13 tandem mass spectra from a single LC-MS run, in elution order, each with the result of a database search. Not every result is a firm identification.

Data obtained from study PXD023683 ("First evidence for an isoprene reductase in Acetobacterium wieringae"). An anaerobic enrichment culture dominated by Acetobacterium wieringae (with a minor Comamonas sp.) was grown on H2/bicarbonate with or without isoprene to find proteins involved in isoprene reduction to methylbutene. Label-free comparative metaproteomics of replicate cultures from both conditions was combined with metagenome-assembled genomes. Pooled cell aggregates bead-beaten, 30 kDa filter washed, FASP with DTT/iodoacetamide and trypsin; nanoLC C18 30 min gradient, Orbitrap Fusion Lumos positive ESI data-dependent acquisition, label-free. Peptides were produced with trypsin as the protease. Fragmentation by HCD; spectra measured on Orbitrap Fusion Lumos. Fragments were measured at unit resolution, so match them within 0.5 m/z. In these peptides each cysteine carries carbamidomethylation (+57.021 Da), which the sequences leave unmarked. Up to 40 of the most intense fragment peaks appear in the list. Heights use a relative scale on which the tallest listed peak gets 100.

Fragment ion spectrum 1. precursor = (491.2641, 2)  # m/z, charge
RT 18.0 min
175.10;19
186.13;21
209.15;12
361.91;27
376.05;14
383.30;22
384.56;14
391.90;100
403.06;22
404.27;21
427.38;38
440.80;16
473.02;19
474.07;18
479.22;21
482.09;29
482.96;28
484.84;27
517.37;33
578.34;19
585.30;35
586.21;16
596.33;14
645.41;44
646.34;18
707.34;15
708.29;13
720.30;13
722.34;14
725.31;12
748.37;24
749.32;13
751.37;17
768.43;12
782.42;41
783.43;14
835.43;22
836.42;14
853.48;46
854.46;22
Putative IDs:
#1 KAHQLNDR (prob. 95%)
Mods: none | Error: -1.6 ppm | Bonds covered: 6 of 7 | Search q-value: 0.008 | Order not fixed by the main ion series: N6-D7
Matched peaks:
175.10;19 y1
186.13;21 n/a
209.15;12 n/a
361.91;27 n/a
376.05;14 n/a
383.30;22 n/a
384.56;14 n/a
391.90;100 y6++
403.06;22 n/a
404.27;21 y3
427.38;38 y7++
440.80;16 n/a
473.02;19 n/a
474.07;18 n/a
479.22;21 n/a
482.09;29 n/a
482.96;28 n/a
484.84;27 n/a
517.37;33 y4
578.34;19 b5
585.30;35 n/a
586.21;16 n/a
596.33;14 n/a
645.41;44 y5
646.34;18 y5 M+1
707.34;15 n/a
708.29;13 n/a
720.30;13 n/a
722.34;14 n/a
725.31;12 n/a
748.37;24 n/a
749.32;13 n/a
751.37;17 n/a
768.43;12 n/a
782.42;41 y6
783.43;14 y6 M+1
835.43;22 y7-H2O
836.42;14 n/a
853.48;46 y7
854.46;22 y7 M+1

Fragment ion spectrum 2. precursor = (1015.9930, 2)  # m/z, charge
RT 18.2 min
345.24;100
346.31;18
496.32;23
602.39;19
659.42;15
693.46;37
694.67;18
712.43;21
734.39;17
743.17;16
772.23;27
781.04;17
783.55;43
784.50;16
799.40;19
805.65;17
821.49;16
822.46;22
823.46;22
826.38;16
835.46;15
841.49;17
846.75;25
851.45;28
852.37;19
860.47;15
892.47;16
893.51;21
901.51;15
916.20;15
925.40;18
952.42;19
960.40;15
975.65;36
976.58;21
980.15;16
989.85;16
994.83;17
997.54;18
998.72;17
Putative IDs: none found

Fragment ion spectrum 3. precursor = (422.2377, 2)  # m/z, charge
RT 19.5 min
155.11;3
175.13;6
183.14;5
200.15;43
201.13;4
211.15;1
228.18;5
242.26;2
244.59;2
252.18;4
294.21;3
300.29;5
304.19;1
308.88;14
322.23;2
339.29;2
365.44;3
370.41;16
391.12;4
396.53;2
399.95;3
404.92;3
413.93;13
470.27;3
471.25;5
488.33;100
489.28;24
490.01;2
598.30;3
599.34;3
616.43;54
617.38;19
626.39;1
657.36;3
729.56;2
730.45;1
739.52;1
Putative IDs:
#1 NIKPSER (prob. 98%)
Mods: none | Error: -0.2 ppm | Bonds covered: 6 of 6 | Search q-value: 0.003 | Order not fixed by the main ion series: none
Matched peaks:
155.11;3 n/a
175.13;6 y1
183.14;5 n/a
200.15;43 a2
201.13;4 n/a
211.15;1 b2-NH3
228.18;5 b2
242.26;2 n/a
244.59;2 n/a
252.18;4 n/a
294.21;3 n/a
300.29;5 n/a
304.19;1 y2
308.88;14 y5++
322.23;2 n/a
339.29;2 n/a
365.44;3 y6++
370.41;16 n/a
391.12;4 y3
396.53;2 n/a
399.95;3 n/a
404.92;3 n/a
413.93;13 n/a
470.27;3 y4-H2O
471.25;5 y4-NH3
488.33;100 y4
489.28;24 y4 M+1
490.01;2 n/a
598.30;3 y5-H2O
599.34;3 n/a
616.43;54 y5
617.38;19 y5 M+1
626.39;1 n/a
657.36;3 n/a
729.56;2 y6
730.45;1 y6 M+1
739.52;1 n/a

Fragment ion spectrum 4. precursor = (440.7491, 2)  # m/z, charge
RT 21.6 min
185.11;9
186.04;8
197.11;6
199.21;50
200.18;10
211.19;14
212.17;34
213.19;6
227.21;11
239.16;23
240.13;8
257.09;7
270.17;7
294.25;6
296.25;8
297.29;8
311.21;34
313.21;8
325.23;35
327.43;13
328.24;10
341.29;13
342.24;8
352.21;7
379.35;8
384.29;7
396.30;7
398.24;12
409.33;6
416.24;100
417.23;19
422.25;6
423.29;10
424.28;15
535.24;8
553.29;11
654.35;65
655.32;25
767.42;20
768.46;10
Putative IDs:
#1 LITHPGDK (prob. 65%)
Matched peaks:
185.11;9 n/a
186.04;8 n/a
197.11;6 n/a
199.21;50 a2
200.18;10 n/a
211.19;14 n/a
212.17;34 n/a
213.19;6 n/a
227.21;11 b2
239.16;23 n/a
240.13;8 n/a
257.09;7 n/a
270.17;7 n/a
294.25;6 n/a
296.25;8 n/a
297.29;8 n/a
311.21;34 n/a
313.21;8 n/a
325.23;35 n/a
327.43;13 n/a
328.24;10 b3
341.29;13 n/a
342.24;8 n/a
352.21;7 n/a
379.35;8 n/a
384.29;7 y7++
396.30;7 n/a
398.24;12 y4-H2O
409.33;6 n/a
416.24;100 y4
417.23;19 y4 M+1
422.25;6 n/a
423.29;10 n/a
424.28;15 n/a
535.24;8 y5-H2O
553.29;11 y5
654.35;65 y6
655.32;25 y6 M+1
767.42;20 y7
768.46;10 y7 M+1

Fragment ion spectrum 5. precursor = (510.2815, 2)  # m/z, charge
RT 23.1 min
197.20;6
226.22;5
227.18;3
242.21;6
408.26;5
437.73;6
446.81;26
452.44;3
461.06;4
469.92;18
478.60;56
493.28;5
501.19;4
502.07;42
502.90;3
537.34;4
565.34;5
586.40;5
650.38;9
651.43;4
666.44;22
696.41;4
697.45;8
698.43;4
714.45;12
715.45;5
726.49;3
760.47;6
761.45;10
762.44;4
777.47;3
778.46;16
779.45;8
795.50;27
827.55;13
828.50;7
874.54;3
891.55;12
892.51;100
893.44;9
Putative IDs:
#1 KIQLENM(ox)K (prob. 99%)
Mods: oxidation on M7 | Error: +0.3 ppm | Bonds covered: 6 of 7 | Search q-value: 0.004 | Order not fixed by the main ion series: M7-K8
Matched peaks:
197.20;6 n/a
226.22;5 n/a
227.18;3 n/a
242.21;6 b2
408.26;5 y3
437.73;6 n/a
446.81;26 n/a
452.44;3 n/a
461.06;4 n/a
469.92;18 n/a
478.60;56 n/a
493.28;5 n/a
501.19;4 n/a
502.07;42 n/a
502.90;3 n/a
537.34;4 y4
565.34;5 n/a
586.40;5 n/a
650.38;9 y5
651.43;4 y5 M+1
666.44;22 n/a
696.41;4 n/a
697.45;8 n/a
698.43;4 n/a
714.45;12 n/a
715.45;5 n/a
726.49;3 b6
760.47;6 y6-H2O
761.45;10 y6-NH3
762.44;4 y6-NH3 M+1
777.47;3 n/a
778.46;16 y6
779.45;8 y6 M+1
795.50;27 n/a
827.55;13 n/a
828.50;7 n/a
874.54;3 y7-NH3
891.55;12 y7
892.51;100 n/a
893.44;9 n/a

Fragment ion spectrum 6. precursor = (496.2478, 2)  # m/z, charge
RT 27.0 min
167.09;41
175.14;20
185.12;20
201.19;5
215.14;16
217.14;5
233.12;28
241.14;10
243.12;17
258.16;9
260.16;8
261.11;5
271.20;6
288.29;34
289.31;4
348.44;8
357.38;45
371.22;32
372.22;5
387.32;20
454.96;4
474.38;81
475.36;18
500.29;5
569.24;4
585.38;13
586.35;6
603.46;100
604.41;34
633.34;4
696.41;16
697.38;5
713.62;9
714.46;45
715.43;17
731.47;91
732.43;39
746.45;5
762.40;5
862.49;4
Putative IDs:
#1 EMQESVLR (prob. 99%)
Mods: none | Error: +0.6 ppm | Bonds covered: 7 of 7 | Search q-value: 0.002 | Order not fixed by the main ion series: none
Matched peaks:
167.09;41 n/a
175.14;20 y1
185.12;20 n/a
201.19;5 n/a
215.14;16 n/a
217.14;5 n/a
233.12;28 a2
241.14;10 n/a
243.12;17 b2-H2O
258.16;9 n/a
260.16;8 n/a
261.11;5 b2
271.20;6 y2-NH3
288.29;34 y2
289.31;4 n/a
348.44;8 n/a
357.38;45 n/a
371.22;32 b3-H2O
372.22;5 n/a
387.32;20 y3
454.96;4 n/a
474.38;81 y4
475.36;18 y4 M+1
500.29;5 b4-H2O
569.24;4 n/a
585.38;13 y5-H2O
586.35;6 n/a
603.46;100 y5
604.41;34 y5 M+1
633.34;4 n/a
696.41;16 n/a
697.38;5 n/a
713.62;9 n/a
714.46;45 y6-NH3
715.43;17 y6-NH3 M+1
731.47;91 y6
732.43;39 y6 M+1
746.45;5 n/a
762.40;5 n/a
862.49;4 y7

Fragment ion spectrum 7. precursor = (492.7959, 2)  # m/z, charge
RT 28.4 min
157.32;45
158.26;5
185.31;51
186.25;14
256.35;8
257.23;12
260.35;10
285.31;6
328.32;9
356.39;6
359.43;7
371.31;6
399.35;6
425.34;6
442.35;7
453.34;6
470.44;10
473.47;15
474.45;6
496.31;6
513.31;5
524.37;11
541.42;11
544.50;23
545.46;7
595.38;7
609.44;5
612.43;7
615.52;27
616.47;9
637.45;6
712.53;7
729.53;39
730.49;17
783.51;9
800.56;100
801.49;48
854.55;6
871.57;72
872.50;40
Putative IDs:
#1 IAANAANVLK (prob. 99%)
Mods: none | Error: +0.9 ppm | Bonds covered: 8 of 9 | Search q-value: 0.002 | Order not fixed by the main ion series: L9-K10
Matched peaks:
157.32;45 a2
158.26;5 n/a
185.31;51 b2
186.25;14 n/a
256.35;8 b3
257.23;12 n/a
260.35;10 y2
285.31;6 n/a
328.32;9 n/a
356.39;6 n/a
359.43;7 y3
371.31;6 n/a
399.35;6 n/a
425.34;6 n/a
442.35;7 n/a
453.34;6 n/a
470.44;10 n/a
473.47;15 y4
474.45;6 y4 M+1
496.31;6 n/a
513.31;5 n/a
524.37;11 n/a
541.42;11 n/a
544.50;23 y5
545.46;7 y5 M+1
595.38;7 n/a
609.44;5 b7-NH3
612.43;7 n/a
615.52;27 y6
616.47;9 y6 M+1
637.45;6 n/a
712.53;7 y7-NH3
729.53;39 y7
730.49;17 y7 M+1
783.51;9 y8-NH3
800.56;100 y8
801.49;48 y8 M+1
854.55;6 y9-NH3
871.57;72 y9
872.50;40 y9 M+1

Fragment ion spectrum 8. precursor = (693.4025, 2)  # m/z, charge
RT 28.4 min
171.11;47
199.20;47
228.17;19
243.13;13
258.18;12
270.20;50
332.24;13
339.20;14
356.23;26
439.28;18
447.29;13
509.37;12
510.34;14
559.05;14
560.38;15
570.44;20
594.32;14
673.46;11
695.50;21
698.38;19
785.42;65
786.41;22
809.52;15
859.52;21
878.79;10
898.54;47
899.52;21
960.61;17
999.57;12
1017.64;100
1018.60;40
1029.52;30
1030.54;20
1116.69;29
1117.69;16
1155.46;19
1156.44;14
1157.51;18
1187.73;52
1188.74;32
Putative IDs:
#1 VVAVGTGEIIDGKK (prob. 99%)
Mods: none | Error: -1.5 ppm | Bonds covered: 9 of 13 | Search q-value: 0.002 | Order not fixed by the main ion series: G7-E8, G12-K14
Matched peaks:
171.11;47 a2
199.20;47 b2
228.17;19 n/a
243.13;13 n/a
258.18;12 y2-NH3
270.20;50 b3
332.24;13 y3
339.20;14 n/a
356.23;26 n/a
439.28;18 n/a
447.29;13 y4
509.37;12 b6-H2O
510.34;14 b6-NH3
559.05;14 y11++
560.38;15 y5
570.44;20 n/a
594.32;14 y12++
673.46;11 y6
695.50;21 b8-H2O
698.38;19 n/a
785.42;65 n/a
786.41;22 n/a
809.52;15 n/a
859.52;21 y8
878.79;10 n/a
898.54;47 n/a
899.52;21 n/a
960.61;17 y9
999.57;12 y10-H2O
1017.64;100 y10
1018.60;40 y10 M+1
1029.52;30 n/a
1030.54;20 n/a
1116.69;29 y11
1117.69;16 y11 M+1
1155.46;19 n/a
1156.44;14 n/a
1157.51;18 n/a
1187.73;52 y12
1188.74;32 y12 M+1

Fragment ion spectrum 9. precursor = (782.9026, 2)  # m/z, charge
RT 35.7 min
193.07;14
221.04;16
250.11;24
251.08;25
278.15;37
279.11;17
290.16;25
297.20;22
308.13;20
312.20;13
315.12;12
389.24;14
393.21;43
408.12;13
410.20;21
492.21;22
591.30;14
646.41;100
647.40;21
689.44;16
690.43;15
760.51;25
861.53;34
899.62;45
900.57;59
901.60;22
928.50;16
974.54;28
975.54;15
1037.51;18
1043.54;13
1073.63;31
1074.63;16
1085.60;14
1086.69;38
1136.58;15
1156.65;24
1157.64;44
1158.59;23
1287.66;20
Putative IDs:
#1 NYDVVLTNPPFGTK (prob. 98%)
Mods: none | Error: -1.7 ppm | Bonds covered: 7 of 13 | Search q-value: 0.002 | Order not fixed by the main ion series: N1-Y2, P9-K14
Matched peaks:
193.07;14 n/a
221.04;16 n/a
250.11;24 a2
251.08;25 n/a
278.15;37 b2
279.11;17 n/a
290.16;25 n/a
297.20;22 n/a
308.13;20 n/a
312.20;13 n/a
315.12;12 n/a
389.24;14 n/a
393.21;43 b3
408.12;13 n/a
410.20;21 n/a
492.21;22 b4
591.30;14 b5
646.41;100 y6
647.40;21 y6 M+1
689.44;16 n/a
690.43;15 n/a
760.51;25 y7
861.53;34 y8
899.62;45 n/a
900.57;59 n/a
901.60;22 n/a
928.50;16 n/a
974.54;28 y9
975.54;15 y9 M+1
1037.51;18 n/a
1043.54;13 n/a
1073.63;31 y10
1074.63;16 y10 M+1
1085.60;14 a10
1086.69;38 n/a
1136.58;15 n/a
1156.65;24 n/a
1157.64;44 n/a
1158.59;23 n/a
1287.66;20 y12

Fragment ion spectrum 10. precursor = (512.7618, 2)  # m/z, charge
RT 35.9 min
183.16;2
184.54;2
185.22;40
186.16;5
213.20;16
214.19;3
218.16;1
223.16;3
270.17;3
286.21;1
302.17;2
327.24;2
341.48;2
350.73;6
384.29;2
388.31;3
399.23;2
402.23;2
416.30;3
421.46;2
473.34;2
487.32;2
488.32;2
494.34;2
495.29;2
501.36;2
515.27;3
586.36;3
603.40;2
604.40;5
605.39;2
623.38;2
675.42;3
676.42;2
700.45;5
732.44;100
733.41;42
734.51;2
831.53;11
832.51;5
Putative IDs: no peptide assigned

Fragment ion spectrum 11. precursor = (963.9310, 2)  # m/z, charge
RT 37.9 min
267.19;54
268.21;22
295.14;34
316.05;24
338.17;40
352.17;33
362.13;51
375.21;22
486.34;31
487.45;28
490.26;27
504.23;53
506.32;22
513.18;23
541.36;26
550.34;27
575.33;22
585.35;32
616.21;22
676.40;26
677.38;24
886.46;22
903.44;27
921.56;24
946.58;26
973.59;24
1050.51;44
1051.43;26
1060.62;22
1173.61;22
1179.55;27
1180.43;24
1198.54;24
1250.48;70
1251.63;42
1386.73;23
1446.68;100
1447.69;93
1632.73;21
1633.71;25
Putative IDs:
#1 FFGEPVAEFGTEYDYR (prob. 99%)
Mods: none | Error: +0.1 ppm | Bonds covered: 9 of 15 | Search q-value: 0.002 | Order not fixed by the main ion series: P5-V6, G10-E12, Y13-D14, Y15-R16
Matched peaks:
267.19;54 a2
268.21;22 n/a
295.14;34 b2
316.05;24 n/a
338.17;40 y2
352.17;33 b3
362.13;51 n/a
375.21;22 n/a
486.34;31 n/a
487.45;28 n/a
490.26;27 n/a
504.23;53 n/a
506.32;22 n/a
513.18;23 n/a
541.36;26 n/a
550.34;27 a5
575.33;22 n/a
585.35;32 n/a
616.21;22 y4
676.40;26 n/a
677.38;24 b6
886.46;22 y7-NH3
903.44;27 y7
921.56;24 n/a
946.58;26 n/a
973.59;24 n/a
1050.51;44 y8
1051.43;26 y8 M+1
1060.62;22 n/a
1173.61;22 n/a
1179.55;27 y9
1180.43;24 y9 M+1
1198.54;24 n/a
1250.48;70 y10
1251.63;42 y10 M+1
1386.73;23 n/a
1446.68;100 y12
1447.69;93 y12 M+1
1632.73;21 y14
1633.71;25 y14 M+1

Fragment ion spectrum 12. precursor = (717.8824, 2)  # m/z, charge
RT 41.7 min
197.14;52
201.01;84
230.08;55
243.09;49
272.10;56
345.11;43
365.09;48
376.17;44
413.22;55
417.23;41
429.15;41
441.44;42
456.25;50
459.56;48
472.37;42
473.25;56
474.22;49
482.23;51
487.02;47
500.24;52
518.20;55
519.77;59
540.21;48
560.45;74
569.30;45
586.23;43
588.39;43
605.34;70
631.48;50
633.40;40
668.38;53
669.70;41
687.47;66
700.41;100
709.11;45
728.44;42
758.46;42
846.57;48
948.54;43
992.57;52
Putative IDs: none found

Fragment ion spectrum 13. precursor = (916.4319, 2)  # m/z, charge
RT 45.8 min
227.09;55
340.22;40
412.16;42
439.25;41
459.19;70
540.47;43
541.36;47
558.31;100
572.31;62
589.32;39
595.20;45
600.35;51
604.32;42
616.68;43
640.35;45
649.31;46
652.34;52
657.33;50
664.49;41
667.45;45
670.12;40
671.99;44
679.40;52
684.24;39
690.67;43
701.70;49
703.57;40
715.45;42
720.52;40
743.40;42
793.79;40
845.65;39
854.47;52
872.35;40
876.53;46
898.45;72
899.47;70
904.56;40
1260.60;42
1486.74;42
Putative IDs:
#1 WGLPWQESFEPELVD (prob. 60%)
Matched peaks:
227.09;55 n/a
340.22;40 n/a
412.16;42 n/a
439.25;41 n/a
459.19;70 n/a
540.47;43 n/a
541.36;47 n/a
558.31;100 n/a
572.31;62 y5
589.32;39 n/a
595.20;45 n/a
600.35;51 n/a
604.32;42 n/a
616.68;43 n/a
640.35;45 b5
649.31;46 n/a
652.34;52 n/a
657.33;50 n/a
664.49;41 n/a
667.45;45 n/a
670.12;40 n/a
671.99;44 n/a
679.40;52 n/a
684.24;39 n/a
690.67;43 n/a
701.70;49 n/a
703.57;40 n/a
715.45;42 n/a
720.52;40 n/a
743.40;42 n/a
793.79;40 n/a
845.65;39 n/a
854.47;52 n/a
872.35;40 n/a
876.53;46 n/a
898.45;72 n/a
899.47;70 n/a
904.56;40 n/a
1260.60;42 b10
1486.74;42 b12